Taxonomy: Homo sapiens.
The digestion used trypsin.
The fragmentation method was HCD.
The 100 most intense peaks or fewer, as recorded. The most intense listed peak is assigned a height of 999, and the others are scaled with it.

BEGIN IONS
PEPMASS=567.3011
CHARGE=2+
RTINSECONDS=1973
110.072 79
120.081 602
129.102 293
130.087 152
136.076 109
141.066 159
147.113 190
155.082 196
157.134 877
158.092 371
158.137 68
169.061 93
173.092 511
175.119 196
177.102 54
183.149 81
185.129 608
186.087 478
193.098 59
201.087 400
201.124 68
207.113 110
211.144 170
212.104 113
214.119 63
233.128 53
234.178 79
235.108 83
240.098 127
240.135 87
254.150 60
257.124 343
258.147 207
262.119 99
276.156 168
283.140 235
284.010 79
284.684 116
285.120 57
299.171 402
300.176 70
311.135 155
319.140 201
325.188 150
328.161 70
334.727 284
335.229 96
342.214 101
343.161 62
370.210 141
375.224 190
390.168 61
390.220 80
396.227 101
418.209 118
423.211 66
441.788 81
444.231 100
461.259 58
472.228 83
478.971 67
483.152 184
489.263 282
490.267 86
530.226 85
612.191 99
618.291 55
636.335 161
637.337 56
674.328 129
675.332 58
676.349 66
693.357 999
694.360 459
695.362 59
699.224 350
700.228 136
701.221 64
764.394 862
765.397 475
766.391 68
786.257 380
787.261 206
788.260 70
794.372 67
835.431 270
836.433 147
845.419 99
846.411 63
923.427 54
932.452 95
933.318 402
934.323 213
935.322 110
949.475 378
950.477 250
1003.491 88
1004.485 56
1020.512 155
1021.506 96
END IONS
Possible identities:
- LANAAGFNVEK: 0.99
Mods: none
Monoisotopic mass: 1132.5877 Da
Precursor mass error: -0.0 ppm
Share of listed intensity explained: 58%
Bond coverage: 10 of 10
From protein: Purine nucleoside phosphorylase LACC1 (LACC1, Q8IV20)
Residues: 232-242
Neutral mass: 1132.588 Da
Stretches of unproven order: none
Assignments:
* 120.081 = imm(F)
* 129.102 = y1-H2O
* 130.087 = y1-NH3
* 147.113 = y1
* 157.134 = a2
* 158.092 = internal AN-CO
* 158.137 = a2 M+1
* 185.129 = b2
* 186.087 = internal AN
* 214.119 = internal NV
* 257.124 = internal ANA
* 258.147 = y2-H2O
* 262.119 = internal FN
* 276.156 = y2
* 299.171 = b3
* 300.176 = b3 M+1
* 319.140 = internal GFN
* 328.161 = internal ANAA
* 342.214 = a4
* 343.161 = internal NVE
* 370.210 = b4
* 375.224 = y3
* 418.209 = internal GFNV
* 489.263 = y4
* 490.267 = y4 M+1
* 636.335 = y5
* 637.337 = y5 M+1
* 693.357 = y6
* 694.360 = y6 M+1
* 695.362 = y6 M+2
* 764.394 = y7
* 765.397 = y7 M+1
* 835.431 = y8
* 836.433 = y8 M+1
* 932.452 = y9-NH3
* 949.475 = y9
* 950.477 = y9 M+1
* 1003.491 = y10-NH3
* 1020.512 = y10
* 1021.506 = y10 M+1